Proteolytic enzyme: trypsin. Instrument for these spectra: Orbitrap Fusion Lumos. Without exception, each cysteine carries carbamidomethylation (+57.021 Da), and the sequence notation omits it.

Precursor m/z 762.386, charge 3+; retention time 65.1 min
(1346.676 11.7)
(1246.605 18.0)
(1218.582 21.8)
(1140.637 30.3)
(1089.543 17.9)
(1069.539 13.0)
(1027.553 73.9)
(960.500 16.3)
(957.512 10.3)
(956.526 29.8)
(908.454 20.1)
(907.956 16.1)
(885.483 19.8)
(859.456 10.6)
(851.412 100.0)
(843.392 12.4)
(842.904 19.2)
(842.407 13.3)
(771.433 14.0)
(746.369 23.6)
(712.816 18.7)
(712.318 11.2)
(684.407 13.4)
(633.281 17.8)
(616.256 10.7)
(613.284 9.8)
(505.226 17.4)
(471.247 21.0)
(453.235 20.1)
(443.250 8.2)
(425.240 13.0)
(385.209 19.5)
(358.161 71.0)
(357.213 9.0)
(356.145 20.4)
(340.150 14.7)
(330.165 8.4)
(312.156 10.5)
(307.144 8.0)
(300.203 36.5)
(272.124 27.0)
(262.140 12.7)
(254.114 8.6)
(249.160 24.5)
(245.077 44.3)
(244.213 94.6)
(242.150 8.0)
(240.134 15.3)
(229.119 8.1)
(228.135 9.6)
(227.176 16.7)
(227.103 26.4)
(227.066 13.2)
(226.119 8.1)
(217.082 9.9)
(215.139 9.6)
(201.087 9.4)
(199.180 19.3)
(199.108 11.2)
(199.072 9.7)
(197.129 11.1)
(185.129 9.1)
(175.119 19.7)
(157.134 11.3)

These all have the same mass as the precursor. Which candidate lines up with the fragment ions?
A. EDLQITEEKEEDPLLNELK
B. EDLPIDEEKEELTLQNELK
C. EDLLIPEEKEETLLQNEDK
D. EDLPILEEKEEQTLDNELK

C, which is EDLLIPEEKEETLLQNEDK. Matching b and y ions: 2 for A, 2 for B, 14 for C and 6 for D.

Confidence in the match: 99%
Explained peaks:
197.13 → int(TL-H2O)
199.11 → int(PE-CO)
199.18 → int(LL-CO)
215.14 → int(TL)
217.08 → a2+
227.07 → b2-H2O+
227.10 → int(PE)
227.18 → int(LL)
229.12 → int(DL)
242.15 → int(LQ)
245.08 → b2+
262.14 → y2+
330.17 → a3+
340.15 → b3-H2O+
356.15 → int(PEE)
358.16 → b3+
443.25 → a4+
453.24 → b4-H2O+
471.25 → b4+
505.23 → y4+
613.28 → int(PEEKE)
616.26 → y5-NH3+
633.28 → y5+
746.37 → y6+
842.41 → y14-H2O++
842.90 → y14-NH3++
851.41 → y14++
859.46 → y7+
907.96 → y15++
908.45 → y15++ isotope
960.50 → y8+
1069.54 → y18-H2O++
1089.54 → y9+
1218.58 → y10+
1346.68 → y11+